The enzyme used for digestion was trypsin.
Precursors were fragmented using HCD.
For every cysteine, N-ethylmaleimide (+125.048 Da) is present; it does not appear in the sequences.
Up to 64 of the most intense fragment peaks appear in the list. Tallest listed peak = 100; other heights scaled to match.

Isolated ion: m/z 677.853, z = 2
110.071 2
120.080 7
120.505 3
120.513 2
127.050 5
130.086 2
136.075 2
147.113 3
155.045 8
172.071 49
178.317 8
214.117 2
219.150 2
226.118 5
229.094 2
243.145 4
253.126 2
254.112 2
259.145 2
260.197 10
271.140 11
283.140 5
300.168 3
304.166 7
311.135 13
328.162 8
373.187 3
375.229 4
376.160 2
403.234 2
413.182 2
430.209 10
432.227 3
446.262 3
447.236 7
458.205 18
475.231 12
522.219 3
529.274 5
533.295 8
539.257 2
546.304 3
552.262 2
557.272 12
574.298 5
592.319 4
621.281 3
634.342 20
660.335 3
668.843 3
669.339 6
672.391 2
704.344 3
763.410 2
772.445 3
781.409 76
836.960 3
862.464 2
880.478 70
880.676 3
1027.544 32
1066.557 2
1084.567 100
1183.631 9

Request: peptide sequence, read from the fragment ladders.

With m/z 677.853 and charge 2+, the precursor has a neutral mass of 1353.691 Da.

Reading from the C-terminal end, the y series starts at water plus a proton (19.018):
y1 147.113: +128.095 = K
y2 260.197: +113.084 = L/I
y3 375.229: +115.032 = D
y4 446.262: +71.033 = A
y5 533.295: +87.033 = S
y6 634.342: +101.047 = T
y7 781.409: +147.067 = F
y8 880.478: +99.069 = V
y9 1027.544: +147.066 = F
y10 1084.567: +57.023 = G
y11 1183.631: +99.064 = V
Delta (MH+ - last y): 171.07 = possibly G + N

b ladder, read from the N-terminal end, beginning with a proton (1.007):
b2 172.071: +171.064 = possibly G + N
b3 271.140: +99.069 = V
b4 328.162: +57.022 = G
b5 475.231: +147.069 = F
b6 574.298: +99.067 = V

Result: {171.064}VGFVFTSADLK, incomplete where a mass is shown. Each L may be isoleucine.

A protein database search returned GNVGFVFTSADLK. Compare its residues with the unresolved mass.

171.064 = GN (calculated 171.064)
Its calculated mass is 1353.693 Da, and the precursor gives 1353.691.

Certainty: 0.99
Fragment assignments:
- y1, 147.113
- y2, 260.197
- y3, 375.229
- y4, 446.262
- y5, 533.295
- y6, 634.342
- y7, 781.409
- y8, 880.478
- y9, 1027.544
- y10, 1084.567
- y11, 1183.631
- y11++, 592.319
- b2, 172.071
- b3, 271.140
- b4, 328.162
- b5, 475.231
- b6, 574.298
- y1-NH3, 130.086
- y8-H2O, 862.464
- y8-NH3++, 432.227
- y10-H2O, 1066.557
- b2-NH3, 155.045
- b3-H2O, 253.126
- b3-NH3, 254.112
- b4-NH3, 311.135
- b5-NH3, 458.205
- b6-NH3, 557.272
- b7-NH3, 704.344
- a3, 243.145
- a4, 300.168
- a5, 447.236
- a6, 546.304
- parent-H2O++, 668.843
- parent-NH3++, 669.339
- int(NV), 214.117
- int(VGF), 304.166
- int(VGFV), 403.234
- immonium F, 120.080